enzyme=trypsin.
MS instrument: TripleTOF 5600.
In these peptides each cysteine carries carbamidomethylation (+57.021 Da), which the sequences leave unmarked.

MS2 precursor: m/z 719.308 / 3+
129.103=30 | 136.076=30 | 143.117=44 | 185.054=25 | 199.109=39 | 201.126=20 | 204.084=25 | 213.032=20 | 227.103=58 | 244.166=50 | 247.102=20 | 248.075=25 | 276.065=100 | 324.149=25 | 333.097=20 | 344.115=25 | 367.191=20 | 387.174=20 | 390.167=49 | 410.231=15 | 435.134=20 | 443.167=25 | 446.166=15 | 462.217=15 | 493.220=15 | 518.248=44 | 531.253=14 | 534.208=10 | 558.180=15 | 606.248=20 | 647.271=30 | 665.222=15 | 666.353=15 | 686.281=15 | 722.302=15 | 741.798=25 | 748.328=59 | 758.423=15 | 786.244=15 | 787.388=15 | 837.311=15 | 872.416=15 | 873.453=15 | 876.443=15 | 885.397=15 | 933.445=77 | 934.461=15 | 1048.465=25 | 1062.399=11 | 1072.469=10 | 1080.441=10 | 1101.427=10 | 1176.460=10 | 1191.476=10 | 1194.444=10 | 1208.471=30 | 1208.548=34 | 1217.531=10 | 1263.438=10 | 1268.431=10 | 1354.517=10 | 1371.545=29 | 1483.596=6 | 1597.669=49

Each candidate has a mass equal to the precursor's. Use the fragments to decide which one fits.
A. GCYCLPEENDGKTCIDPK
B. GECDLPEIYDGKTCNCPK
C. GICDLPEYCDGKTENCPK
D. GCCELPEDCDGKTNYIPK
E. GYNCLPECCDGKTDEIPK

The answer is C.

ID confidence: 99%
Peak annotations:
| m/z | ion |
|---|---|
| 244.166 | y2 |
| 518.248 | y4 |
| 647.271 | y5 |
| 324.149 | y5++ |
| 748.328 | y6 |
| 933.445 | y8 |
| 1048.465 | y9 |
| 1371.545 | y11 |
| 686.281 | y11++ |
| 1597.669 | y13 |
| 446.166 | b4 |
| 129.103 | y1-H2O |
| 387.174 | y3-NH3 |
| 1191.476 | y10-NH3 |
| 1354.517 | y11-NH3 |
| 1483.596 | y12-NH3 |
| 741.798 | y12-H2O++ |
| 143.117 | a2 |
| 390.167 | int PEY |
| 665.222 | int PEYCD |
| 136.076 | immonium Y |